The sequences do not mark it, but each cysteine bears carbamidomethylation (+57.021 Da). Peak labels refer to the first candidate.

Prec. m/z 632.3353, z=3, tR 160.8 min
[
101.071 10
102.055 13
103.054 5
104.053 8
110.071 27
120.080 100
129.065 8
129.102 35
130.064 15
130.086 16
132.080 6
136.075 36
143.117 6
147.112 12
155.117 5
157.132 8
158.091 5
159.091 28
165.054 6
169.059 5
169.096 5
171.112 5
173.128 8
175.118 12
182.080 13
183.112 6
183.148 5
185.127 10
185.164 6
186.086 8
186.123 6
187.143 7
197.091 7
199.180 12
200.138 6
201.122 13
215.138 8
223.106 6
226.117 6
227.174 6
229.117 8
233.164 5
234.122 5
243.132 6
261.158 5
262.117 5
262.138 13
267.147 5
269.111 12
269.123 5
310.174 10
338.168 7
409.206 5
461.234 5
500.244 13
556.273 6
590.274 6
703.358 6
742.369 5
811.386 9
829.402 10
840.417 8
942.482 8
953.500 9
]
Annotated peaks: 147.112: y1 +K | 262.138: y2 +D | 409.206: y3 +F | 556.273: y4 +F | 840.417: y7 +ANV | 953.500: y8 +L | 500.244: b4 | 742.369: b6 +LE | 829.402: b7 +S | 942.482: b8 +I | 129.102: y1-H2O | 130.086: y1-NH3 | 269.123: b2-NH3 | 811.386: b7-H2O | 102.055: a1 | 120.080: imm. F
Best hit: ERVDLESILANVFFDK
Confidence: 99%
Mods: none; Calculated monoisotopic mass: 1893.9836 Da; Share of listed intensity explained: 39%; Backbone bonds with an ion: 9 of 15; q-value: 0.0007; Organism: Brugia malayi; Measured neutral mass: 1893.984 Da; Stretches of unproven order: E1-D4, L5-E6, A10-V12

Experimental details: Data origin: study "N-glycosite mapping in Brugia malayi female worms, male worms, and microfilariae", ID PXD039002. The sample derives from Brugia malayi. Recorded for this sample: material: microfilariae; time: microfilariae; treatment: PNGase F deglycosylation in 18O water; extract: total tryptic peptides (no enrichment). Digestion: trypsin. Data were collected with HCD fragmentation on Q Exactive.